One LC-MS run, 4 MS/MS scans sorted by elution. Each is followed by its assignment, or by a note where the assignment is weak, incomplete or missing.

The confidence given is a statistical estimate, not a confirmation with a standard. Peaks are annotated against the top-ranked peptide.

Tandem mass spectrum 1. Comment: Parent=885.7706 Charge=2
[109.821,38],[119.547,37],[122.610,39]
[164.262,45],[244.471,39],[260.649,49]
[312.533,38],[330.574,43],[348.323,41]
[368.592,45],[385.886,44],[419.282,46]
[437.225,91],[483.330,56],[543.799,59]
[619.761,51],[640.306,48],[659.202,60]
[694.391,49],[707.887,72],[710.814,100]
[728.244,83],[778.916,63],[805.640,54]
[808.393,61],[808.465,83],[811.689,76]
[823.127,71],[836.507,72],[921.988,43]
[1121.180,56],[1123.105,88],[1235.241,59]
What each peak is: none made
ID: unknown

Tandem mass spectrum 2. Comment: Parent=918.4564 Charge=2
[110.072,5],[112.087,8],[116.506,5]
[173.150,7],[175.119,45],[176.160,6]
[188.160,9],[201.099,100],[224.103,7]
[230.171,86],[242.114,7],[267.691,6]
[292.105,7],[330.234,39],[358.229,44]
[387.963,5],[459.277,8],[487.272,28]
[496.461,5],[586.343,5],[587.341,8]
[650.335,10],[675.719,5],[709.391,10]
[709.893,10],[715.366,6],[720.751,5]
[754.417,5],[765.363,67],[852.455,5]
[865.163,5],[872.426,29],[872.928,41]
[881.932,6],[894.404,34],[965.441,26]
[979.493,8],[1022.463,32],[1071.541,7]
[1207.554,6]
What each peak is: none made
ID: unknown

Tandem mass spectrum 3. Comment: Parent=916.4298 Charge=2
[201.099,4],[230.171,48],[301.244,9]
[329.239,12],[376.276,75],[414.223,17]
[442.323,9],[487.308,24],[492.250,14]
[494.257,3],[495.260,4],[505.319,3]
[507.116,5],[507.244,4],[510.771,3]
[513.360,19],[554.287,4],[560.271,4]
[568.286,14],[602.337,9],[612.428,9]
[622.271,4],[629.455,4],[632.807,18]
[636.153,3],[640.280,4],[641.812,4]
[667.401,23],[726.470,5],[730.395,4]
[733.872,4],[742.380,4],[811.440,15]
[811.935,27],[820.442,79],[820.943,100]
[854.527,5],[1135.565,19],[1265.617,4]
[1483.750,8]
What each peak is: none made
ID: not identified

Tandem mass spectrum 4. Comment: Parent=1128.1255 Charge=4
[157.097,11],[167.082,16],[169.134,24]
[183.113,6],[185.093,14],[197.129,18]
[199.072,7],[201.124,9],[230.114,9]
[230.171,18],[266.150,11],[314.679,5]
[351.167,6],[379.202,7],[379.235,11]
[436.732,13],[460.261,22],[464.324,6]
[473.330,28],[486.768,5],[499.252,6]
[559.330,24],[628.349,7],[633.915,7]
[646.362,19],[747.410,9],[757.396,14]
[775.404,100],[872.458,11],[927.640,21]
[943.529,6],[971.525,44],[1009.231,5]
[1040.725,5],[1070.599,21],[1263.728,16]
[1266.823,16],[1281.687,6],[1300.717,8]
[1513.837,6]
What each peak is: none made
ID: unknown

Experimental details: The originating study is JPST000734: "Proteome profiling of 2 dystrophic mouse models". Sample organism: Mus musculus. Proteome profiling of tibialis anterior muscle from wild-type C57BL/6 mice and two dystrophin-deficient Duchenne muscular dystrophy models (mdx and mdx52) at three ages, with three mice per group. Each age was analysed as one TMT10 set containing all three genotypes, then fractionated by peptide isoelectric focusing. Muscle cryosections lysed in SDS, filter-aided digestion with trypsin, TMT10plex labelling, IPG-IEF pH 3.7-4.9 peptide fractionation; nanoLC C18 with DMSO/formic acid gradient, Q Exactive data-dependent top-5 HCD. Recorded for this sample: strain: C57BL/6 background; material: tibialis anterior muscle; health: mixed: healthy and Duchenne muscular dystrophy models; time: 80 weeks of age; multiplexed genotypes: wild type, mdx, mdx52 (3 mice each); fraction: IEF fraction 60. Digestion of the proteins employed trypsin. Measured on Q Exactive (HCD).